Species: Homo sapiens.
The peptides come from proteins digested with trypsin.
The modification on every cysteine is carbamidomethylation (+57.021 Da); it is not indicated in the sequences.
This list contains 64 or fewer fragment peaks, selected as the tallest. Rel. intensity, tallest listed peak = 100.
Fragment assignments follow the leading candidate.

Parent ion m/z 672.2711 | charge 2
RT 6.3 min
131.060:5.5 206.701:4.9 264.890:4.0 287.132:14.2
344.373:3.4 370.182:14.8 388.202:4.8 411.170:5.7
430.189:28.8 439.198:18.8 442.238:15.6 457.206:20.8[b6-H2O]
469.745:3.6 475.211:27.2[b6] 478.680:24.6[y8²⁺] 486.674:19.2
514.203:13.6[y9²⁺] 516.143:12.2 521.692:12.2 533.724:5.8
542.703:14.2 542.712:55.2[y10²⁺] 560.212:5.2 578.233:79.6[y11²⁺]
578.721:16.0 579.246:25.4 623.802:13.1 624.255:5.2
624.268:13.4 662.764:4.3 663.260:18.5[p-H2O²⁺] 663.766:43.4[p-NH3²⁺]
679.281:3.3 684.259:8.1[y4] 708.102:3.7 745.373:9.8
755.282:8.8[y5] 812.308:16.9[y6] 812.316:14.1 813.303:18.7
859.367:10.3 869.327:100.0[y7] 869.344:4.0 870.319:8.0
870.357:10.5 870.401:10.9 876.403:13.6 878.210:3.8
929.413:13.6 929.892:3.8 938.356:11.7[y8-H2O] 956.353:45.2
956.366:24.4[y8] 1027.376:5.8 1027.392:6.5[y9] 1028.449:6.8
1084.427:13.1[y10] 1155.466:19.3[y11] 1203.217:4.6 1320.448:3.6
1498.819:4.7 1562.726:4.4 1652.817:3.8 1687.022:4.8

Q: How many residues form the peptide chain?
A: It contains 13 residues.

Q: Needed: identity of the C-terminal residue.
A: It is arginine (R).

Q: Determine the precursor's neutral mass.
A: Result 1342.528 Da; calc: (m/z − 1.00728) × 2.

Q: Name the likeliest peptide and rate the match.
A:
  STAGASGGAY[Phospho]EHR | 0.99

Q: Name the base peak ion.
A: m/z 869.327: y7, the last 7 residues (GGAYEHR), charge 1+.

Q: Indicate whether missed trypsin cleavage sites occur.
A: None present.